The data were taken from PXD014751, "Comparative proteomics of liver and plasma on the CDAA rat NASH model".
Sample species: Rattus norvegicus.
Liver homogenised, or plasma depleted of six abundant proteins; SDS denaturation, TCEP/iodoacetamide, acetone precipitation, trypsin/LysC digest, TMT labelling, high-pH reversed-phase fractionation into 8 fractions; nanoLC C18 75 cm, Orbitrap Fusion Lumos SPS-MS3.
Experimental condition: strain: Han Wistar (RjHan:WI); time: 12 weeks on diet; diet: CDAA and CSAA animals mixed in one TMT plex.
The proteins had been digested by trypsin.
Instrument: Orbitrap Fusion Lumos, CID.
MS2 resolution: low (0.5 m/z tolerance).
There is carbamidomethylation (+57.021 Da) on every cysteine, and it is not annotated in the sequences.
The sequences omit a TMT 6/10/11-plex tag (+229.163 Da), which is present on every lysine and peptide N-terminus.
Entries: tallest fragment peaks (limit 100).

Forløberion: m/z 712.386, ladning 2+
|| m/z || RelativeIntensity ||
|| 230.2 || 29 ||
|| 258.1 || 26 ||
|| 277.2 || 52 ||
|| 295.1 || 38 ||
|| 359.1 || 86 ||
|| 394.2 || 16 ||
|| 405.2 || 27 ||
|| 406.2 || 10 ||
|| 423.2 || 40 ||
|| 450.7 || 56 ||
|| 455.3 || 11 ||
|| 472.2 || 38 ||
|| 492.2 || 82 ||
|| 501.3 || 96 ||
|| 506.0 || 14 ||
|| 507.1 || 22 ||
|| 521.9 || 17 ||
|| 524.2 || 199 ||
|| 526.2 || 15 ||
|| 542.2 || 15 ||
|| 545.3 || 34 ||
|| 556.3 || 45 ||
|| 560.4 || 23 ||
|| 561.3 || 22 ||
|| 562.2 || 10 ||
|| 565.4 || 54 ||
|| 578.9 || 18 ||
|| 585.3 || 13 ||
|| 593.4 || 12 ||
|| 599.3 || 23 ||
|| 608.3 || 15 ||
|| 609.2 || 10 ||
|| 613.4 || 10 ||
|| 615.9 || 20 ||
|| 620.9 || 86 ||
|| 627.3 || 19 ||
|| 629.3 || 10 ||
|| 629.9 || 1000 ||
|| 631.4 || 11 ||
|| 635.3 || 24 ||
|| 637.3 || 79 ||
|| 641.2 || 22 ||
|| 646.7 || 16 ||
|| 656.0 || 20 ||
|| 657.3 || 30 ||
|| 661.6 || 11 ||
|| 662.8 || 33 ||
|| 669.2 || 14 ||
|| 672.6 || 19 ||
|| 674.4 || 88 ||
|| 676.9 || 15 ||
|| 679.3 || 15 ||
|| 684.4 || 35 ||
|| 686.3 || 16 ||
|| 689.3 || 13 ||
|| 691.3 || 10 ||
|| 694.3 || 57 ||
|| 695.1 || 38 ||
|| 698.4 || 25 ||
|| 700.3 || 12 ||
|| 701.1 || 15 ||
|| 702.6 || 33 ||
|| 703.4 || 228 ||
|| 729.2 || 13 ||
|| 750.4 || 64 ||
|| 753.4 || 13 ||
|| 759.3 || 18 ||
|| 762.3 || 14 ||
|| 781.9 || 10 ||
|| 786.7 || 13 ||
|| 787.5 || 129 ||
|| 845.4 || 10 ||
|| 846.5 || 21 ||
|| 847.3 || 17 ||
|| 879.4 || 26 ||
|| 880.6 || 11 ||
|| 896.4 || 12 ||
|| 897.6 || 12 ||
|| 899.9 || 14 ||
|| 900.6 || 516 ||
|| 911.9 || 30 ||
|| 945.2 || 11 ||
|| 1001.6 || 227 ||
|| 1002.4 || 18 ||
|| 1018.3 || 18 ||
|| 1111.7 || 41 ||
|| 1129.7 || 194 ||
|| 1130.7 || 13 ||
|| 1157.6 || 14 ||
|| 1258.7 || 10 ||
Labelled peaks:
295.1	y2 +EF
423.2	y3 +Q
524.2	y4 +T
637.3	y5 +L
750.4	y6 +L
879.4	y7 +E
545.3	b3 +MAL
674.4	b4 +E
787.5	b5 +L
900.6	b6 +L
1001.6	b7 +T
1129.7	b8 +Q
277.2	y2-18
405.2	y3-18
507.1	y4-17
1111.7	b8-18
703.4	parent-18^2
1002.4	b7 isotope
1130.7	b8 isotope
Shortlist:
  MALELLTQEF (99%)
Monoisotopic mass: 1422.7631 Da | Intensity explained: 43% | Bonds covered: 6 of 9 | Species: Rattus norvegicus | Precursor neutral mass: 1422.757 Da